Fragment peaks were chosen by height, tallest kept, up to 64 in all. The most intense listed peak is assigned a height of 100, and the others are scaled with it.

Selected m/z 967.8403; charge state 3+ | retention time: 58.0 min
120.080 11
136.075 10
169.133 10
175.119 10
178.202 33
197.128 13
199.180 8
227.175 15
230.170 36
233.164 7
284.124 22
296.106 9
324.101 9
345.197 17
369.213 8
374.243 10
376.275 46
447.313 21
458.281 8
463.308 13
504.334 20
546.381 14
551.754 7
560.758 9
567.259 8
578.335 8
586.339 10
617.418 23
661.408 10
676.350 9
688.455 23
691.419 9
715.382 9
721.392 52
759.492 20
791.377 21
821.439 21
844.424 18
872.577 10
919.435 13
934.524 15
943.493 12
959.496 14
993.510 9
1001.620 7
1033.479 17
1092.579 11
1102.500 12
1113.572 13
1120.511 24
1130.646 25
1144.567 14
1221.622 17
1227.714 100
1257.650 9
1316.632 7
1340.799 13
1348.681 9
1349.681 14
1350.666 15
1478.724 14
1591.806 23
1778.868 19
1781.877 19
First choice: [TMT6plex]-EW[Dioxidation]VDQNSPVLLNDPVLC[Carbamidomethyl]DVAK[TMT6plex], probability 85%; another sequence or form, probability 15%
Formula: C122[13C]8H207N29[15N]2O41S
Calculated monoisotopic mass: 2900.4996 Da
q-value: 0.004
Observed mass: 2900.499 Da
Order not shown by the fragments: E1-V3, P8-V9, L10-D13, P14-V15
Labelled peaks:
120.080 11 ?
136.075 10 ?
169.133 10 ?
175.119 10 ?
178.202 33 ?
197.128 13 ?
199.180 8 ?
227.175 15 ?
230.170 36 intact tag
233.164 7 ?
284.124 22 ?
296.106 9 ?
324.101 9 ?
345.197 17 ?
369.213 8 ?
374.243 10 ?
376.275 46 y1
447.313 21 y2
458.281 8 ?
463.308 13 ?
504.334 20 ?
546.381 14 y3
551.754 7 ?
560.758 9 ?
567.259 8 ?
578.335 8 ?
586.339 10 ?
617.418 23 ?
661.408 10 y4
676.350 9 b3
688.455 23 ?
691.419 9 ?
715.382 9 ?
721.392 52 ?
759.492 20 ?
791.377 21 b4
821.439 21 y5
844.424 18 ?
872.577 10 ?
919.435 13 b5
934.524 15 y6
943.493 12 ?
959.496 14 ?
993.510 9 ?
1001.620 7 ?
1033.479 17 b6
1092.579 11 ?
1102.500 12 b7-H2O
1113.572 13 ?
1120.511 24 b7
1130.646 25 y8
1144.567 14 ?
1221.622 17 ?
1227.714 100 ?
1257.650 9 ?
1316.632 7 b9
1340.799 13 ?
1348.681 9 ?
1349.681 14 ?
1350.666 15 ?
1478.724 14 ?
1591.806 23 ?
1778.868 19 ?
1781.877 19 ?

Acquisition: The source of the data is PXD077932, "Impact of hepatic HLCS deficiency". Organism: Mus musculus. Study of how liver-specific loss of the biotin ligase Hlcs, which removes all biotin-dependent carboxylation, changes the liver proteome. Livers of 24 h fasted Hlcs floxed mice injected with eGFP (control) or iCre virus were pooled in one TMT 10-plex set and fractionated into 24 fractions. Conditions of this sample: run type: fraction series; material: liver; genotype: Hlcs floxed; time: 24 h fasted; tmt mix: eGFP-injected control and iCre-injected Hlcs liver knockout; fraction: 1. Protease used: trypsin. Spectra were acquired by HCD fragmentation; the instrument was Orbitrap Fusion Lumos.